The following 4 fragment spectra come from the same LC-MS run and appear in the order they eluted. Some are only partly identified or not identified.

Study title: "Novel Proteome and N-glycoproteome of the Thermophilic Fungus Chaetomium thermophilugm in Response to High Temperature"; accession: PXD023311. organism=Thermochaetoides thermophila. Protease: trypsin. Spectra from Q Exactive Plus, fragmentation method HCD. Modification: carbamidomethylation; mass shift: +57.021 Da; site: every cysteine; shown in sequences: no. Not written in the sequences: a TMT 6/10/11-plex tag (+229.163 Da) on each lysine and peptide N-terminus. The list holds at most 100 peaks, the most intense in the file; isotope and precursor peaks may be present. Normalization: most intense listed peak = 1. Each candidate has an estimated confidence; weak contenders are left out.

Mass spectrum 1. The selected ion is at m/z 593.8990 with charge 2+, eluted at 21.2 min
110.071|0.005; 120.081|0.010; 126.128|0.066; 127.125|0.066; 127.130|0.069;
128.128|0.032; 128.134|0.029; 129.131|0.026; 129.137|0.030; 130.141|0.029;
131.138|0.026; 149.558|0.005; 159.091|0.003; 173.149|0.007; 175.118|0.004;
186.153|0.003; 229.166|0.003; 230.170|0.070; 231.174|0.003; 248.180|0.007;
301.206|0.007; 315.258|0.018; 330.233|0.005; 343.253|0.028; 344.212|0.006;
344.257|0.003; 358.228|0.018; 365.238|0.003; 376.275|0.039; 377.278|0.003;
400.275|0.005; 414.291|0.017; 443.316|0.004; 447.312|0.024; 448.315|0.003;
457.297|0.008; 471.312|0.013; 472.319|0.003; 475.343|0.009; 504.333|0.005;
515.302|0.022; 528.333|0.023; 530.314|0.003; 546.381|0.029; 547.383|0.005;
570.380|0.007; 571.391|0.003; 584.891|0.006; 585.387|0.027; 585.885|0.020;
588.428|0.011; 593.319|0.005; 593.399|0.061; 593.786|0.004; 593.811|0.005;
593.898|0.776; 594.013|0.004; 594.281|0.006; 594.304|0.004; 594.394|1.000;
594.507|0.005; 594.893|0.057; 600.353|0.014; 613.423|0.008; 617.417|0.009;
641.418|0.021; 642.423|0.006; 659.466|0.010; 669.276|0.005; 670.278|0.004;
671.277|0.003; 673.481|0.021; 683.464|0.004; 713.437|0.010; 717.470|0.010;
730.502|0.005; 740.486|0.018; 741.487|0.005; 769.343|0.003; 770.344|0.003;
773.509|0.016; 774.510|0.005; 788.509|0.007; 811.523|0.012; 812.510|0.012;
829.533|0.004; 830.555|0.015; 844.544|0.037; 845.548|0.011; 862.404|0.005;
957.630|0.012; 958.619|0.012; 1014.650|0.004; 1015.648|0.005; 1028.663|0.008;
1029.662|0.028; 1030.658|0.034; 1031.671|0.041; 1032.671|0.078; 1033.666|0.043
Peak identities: {"376.275": "y1 +K", "447.312": "y2 +A", "546.381": "y3 +V", "659.466": "y4 +I", "330.233": "y4^2", "773.509": "y5 +N", "844.544": "y6 +A", "343.253": "b1 +I", "414.291": "b2 +A", "528.333": "b3 +N", "641.418": "b4 +I", "740.486": "b5 +V", "811.523": "b6 +A", "315.258": "a1", "613.423": "a4", "584.891": "p-H2O^2", "585.387": "p-NH3^2", "593.898": "p^2", "230.170": "intact tag", "126.128": "reporter", "127.125": "reporter", "127.130": "reporter", "128.128": "reporter", "128.134": "reporter", "129.131": "reporter", "129.137": "reporter", "130.141": "reporter", "131.138": "reporter", "231.174": "intact tag iso1", "344.257": "b1 iso1", "377.278": "y1 iso1", "448.315": "y2 iso1", "547.383": "y3 iso1", "585.885": "p-NH3^2 iso1", "642.423": "b4 iso1", "741.487": "b5 iso1", "774.510": "y5 iso1", "845.548": "y6 iso1"}
Likeliest peptide: IANIVAK
Probability correct: 85%
Not ruled out: none close

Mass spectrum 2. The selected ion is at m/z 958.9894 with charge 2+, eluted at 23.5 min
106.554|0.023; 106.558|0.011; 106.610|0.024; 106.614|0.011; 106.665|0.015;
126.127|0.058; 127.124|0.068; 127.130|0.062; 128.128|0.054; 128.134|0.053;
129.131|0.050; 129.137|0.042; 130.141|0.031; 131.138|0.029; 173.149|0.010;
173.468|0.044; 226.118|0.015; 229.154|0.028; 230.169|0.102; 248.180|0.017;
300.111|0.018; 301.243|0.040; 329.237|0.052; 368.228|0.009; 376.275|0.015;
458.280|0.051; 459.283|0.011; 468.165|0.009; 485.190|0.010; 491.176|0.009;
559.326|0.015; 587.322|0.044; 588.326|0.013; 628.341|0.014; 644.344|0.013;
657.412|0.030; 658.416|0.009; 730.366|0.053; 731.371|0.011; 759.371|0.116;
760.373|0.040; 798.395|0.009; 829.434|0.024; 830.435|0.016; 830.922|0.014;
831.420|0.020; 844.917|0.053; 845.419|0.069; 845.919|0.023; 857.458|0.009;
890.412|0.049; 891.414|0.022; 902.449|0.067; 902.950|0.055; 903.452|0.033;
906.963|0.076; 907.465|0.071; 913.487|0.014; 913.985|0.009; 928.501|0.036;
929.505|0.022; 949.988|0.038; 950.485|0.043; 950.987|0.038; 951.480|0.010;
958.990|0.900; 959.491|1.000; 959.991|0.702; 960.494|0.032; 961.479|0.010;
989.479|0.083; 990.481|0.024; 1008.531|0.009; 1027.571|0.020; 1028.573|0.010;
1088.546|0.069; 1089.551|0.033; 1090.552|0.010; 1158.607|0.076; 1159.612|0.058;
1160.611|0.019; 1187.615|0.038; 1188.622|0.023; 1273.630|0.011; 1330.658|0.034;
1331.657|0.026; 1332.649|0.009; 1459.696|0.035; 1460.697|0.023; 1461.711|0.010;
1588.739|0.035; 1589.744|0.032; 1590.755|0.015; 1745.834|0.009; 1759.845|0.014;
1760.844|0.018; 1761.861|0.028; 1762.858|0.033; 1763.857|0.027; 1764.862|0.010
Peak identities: nothing assigned
Likeliest peptide: no confident match

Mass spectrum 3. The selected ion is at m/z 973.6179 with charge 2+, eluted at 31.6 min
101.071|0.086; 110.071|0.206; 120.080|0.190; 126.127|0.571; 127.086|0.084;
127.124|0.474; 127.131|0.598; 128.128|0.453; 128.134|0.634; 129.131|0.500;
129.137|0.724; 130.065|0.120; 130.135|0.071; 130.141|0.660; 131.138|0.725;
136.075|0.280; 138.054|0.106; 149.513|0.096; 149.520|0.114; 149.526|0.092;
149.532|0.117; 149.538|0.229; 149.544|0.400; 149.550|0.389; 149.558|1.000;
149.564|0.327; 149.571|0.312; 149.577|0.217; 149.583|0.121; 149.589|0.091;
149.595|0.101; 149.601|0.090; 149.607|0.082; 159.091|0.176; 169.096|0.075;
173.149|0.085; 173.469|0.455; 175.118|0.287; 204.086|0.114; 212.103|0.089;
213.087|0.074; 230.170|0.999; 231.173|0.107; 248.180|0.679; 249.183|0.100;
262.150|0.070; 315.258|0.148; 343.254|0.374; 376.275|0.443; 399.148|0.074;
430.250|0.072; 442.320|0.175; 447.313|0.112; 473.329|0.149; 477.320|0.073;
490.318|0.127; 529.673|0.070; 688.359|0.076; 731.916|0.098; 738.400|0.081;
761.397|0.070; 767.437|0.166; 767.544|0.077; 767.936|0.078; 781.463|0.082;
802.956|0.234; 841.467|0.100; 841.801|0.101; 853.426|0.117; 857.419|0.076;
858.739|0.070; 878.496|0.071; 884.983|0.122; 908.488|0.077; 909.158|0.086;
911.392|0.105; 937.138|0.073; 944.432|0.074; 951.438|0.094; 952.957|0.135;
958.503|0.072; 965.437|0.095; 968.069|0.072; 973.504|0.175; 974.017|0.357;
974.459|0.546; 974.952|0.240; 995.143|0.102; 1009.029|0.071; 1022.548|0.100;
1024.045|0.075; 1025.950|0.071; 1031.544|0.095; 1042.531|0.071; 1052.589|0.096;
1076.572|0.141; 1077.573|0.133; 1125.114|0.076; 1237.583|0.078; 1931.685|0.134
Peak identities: nothing assigned
Likeliest peptide: not identified

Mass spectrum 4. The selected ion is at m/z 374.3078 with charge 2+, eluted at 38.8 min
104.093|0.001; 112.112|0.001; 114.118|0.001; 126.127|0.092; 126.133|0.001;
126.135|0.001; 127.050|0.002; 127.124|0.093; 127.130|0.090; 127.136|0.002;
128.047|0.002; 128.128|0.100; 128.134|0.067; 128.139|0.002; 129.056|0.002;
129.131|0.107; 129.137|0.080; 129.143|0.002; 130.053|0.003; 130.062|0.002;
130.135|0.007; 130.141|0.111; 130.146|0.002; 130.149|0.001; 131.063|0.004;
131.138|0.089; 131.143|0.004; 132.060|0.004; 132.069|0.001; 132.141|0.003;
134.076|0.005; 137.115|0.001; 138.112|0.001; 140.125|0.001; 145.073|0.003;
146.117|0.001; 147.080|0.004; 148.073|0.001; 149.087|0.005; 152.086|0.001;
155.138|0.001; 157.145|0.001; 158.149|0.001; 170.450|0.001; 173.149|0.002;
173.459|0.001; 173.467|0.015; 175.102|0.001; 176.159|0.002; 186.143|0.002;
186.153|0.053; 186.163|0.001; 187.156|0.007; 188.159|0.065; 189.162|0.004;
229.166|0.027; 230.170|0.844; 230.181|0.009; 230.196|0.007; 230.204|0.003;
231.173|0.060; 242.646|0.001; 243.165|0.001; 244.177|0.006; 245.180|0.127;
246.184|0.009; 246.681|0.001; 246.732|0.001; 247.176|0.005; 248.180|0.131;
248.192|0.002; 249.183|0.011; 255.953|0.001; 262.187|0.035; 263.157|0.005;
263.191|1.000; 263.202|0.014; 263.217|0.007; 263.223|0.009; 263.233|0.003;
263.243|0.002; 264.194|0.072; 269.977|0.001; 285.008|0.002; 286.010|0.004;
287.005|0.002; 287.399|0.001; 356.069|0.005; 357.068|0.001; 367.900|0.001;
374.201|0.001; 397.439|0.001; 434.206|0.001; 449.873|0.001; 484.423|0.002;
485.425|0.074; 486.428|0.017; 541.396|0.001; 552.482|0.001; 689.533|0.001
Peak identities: nothing assigned
Likeliest peptide: no peptide assigned